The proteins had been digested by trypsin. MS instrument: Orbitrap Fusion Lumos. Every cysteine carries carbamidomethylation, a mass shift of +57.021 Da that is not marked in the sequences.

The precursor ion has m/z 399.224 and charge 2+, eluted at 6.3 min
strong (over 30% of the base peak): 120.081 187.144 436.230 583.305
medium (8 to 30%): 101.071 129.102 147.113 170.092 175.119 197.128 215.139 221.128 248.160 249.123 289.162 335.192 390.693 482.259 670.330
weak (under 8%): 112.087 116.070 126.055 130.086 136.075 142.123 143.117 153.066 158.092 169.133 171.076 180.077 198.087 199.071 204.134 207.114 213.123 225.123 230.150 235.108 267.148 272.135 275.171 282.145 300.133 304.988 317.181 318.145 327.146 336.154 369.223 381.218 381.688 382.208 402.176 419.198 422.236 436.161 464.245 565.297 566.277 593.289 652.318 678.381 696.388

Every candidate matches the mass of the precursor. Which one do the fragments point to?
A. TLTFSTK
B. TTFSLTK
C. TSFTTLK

Answer: A
How many b and y ions does each candidate match? 7 for A, 3 for B and 3 for C.

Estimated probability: 0.99
Marked peaks:
m/z 147.11: y_1
m/z 248.16: y_2
m/z 335.19: y_3
m/z 482.26: y_4
m/z 583.31: y_5
m/z 696.39: y_6
m/z 215.14: b_2
m/z 129.10: y_1-H2O
m/z 130.09: y_1-NH3
m/z 230.15: y_2-H2O
m/z 317.18: y_3-H2O
m/z 464.25: y_4-H2O
m/z 565.30: y_5-H2O
m/z 566.28: y_5-NH3
m/z 678.38: y_6-H2O
m/z 197.13: b_2-H2O
m/z 187.14: a_2
m/z 207.11: internal FS-CO
m/z 221.13: internal TF-CO
m/z 235.11: internal FS
m/z 249.12: internal TF
m/z 318.15: internal TFS-H2O
m/z 336.15: internal TFS
m/z 120.08: imm. F